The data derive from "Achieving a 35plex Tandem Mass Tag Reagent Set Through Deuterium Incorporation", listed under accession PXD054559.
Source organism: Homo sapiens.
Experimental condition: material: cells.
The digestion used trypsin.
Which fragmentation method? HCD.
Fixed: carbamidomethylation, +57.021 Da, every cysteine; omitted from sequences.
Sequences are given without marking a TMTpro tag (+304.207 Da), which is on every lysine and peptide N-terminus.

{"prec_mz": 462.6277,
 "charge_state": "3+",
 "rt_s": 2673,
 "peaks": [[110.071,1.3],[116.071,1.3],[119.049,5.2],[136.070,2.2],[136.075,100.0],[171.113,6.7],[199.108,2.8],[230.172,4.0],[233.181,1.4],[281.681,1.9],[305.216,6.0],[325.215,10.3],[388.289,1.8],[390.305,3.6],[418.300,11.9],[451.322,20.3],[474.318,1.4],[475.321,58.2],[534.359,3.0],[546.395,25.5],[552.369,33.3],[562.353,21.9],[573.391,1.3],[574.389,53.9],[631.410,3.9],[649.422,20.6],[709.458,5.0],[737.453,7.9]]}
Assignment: LGVYPTK
Match confidence: firm
PTMs: only the fixed ones; Molecular formula: C53[13C]14H110N10[15N]4O16; Monoisotopic mass: 1384.8575 Da; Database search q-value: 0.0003; Protein match: Non-structural maintenance of chromosomes element 3 homolog (NSMCE3, Q96MG7); Organism: Homo sapiens; Measured neutral mass: 1384.861 Da
Annotated peaks: 136.075 imm. Y | 171.113 int PT-CO | 199.108 int PT | 305.216 cleaved tag | 325.215 y3++ | 390.305 a1 | 418.300 b1 | 451.322 y1 | 475.321 b2 | 534.359 y2-H2O | 546.395 a3 | 552.369 y2 | 574.389 b3 | 631.410 y3-H2O | 649.422 y3 | 709.458 a4 | 737.453 b4